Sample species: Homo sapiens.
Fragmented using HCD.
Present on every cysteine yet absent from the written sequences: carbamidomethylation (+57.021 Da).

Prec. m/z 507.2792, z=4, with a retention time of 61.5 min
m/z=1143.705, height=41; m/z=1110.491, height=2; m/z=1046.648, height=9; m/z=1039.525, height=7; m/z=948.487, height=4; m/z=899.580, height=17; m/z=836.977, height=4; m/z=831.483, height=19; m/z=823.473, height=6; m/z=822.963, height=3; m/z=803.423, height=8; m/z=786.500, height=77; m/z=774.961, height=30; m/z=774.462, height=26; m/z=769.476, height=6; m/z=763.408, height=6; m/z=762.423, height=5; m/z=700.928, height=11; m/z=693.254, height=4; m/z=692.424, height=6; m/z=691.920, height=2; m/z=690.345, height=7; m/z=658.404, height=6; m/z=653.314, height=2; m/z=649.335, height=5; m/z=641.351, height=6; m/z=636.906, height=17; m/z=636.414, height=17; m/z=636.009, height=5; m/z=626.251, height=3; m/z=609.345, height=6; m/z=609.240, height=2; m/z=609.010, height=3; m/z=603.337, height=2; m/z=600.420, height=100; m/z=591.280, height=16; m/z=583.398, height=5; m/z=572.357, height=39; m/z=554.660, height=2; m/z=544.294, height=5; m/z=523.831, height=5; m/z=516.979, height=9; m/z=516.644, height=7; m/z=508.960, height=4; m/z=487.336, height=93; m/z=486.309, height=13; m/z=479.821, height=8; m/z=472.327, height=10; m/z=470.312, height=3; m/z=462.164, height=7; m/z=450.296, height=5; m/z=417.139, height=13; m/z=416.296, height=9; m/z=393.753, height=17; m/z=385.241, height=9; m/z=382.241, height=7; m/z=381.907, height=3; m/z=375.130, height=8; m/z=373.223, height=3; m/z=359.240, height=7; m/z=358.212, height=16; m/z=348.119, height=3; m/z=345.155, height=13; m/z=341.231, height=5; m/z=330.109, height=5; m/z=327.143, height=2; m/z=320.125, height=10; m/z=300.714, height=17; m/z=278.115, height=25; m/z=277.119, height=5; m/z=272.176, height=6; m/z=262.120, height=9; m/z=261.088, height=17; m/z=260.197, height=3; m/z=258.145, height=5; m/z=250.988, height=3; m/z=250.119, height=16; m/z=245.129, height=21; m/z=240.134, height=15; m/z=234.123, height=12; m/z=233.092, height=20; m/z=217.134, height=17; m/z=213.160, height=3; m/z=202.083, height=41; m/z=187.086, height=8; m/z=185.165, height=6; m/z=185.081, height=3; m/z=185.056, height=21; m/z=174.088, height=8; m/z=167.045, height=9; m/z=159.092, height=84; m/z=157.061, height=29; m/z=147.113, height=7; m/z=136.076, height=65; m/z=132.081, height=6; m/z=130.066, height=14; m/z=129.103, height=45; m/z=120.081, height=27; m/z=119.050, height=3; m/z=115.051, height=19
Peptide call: SNYNFEKPFLWLARKL [99%]
Chemical formula: C98H144N24O23 | Precursor mass error: +2.0 ppm | Protein match: GTP-binding nuclear protein Ran (RAN, P62826) | Species: Homo sapiens
Marked peaks: [(120.081, "F immonium"), (136.076, "Y immonium"), (159.092, "W immonium"), (174.088, "a2"), (185.056, "b2-NH3"), (202.083, "b2"), (217.134, "internal PF-CO"), (234.123, "internal NF-CO"), (240.134, "internal EK-H2O"), (245.129, "internal PF"), (250.119, "internal NY-CO"), (258.145, "internal EK"), (260.197, "y2"), (262.120, "internal NF"), (277.119, "internal FE"), (278.115, "internal NY"), (300.714, "y5 2+"), (341.231, "internal LAR"), (348.119, "b3-NH3"), (358.212, "internal PFL"), (373.223, "internal KPF"), (381.907, "y9 3+"), (385.241, "y6-NH3 2+"), (393.753, "y6 2+"), (416.296, "y3"), (450.296, "y7 2+"), (462.164, "b4-NH3"), (470.312, "y4-NH3"), (486.309, "internal KPFL"), (487.336, "y4"), (516.644, "y12 3+"), (516.979, "y12 3+ M+1"), (523.831, "y8 2+"), (544.294, "internal PFLW"), (554.660, "y13 3+"), (572.357, "y9 2+"), (583.398, "y5-NH3"), (600.420, "y5"), (609.010, "y14 3+"), (609.345, "y14 3+ M+1"), (691.920, "y11-H2O 2+"), (700.928, "y11 2+"), (769.476, "y6-NH3"), (774.462, "y12 2+"), (774.961, "y12 2+ M+1"), (786.500, "y6"), (822.963, "y13-NH3 2+"), (831.483, "y13 2+"), (899.580, "y7"), (1046.648, "y8"), (1110.491, "b9-NH3"), (1143.705, "y9")]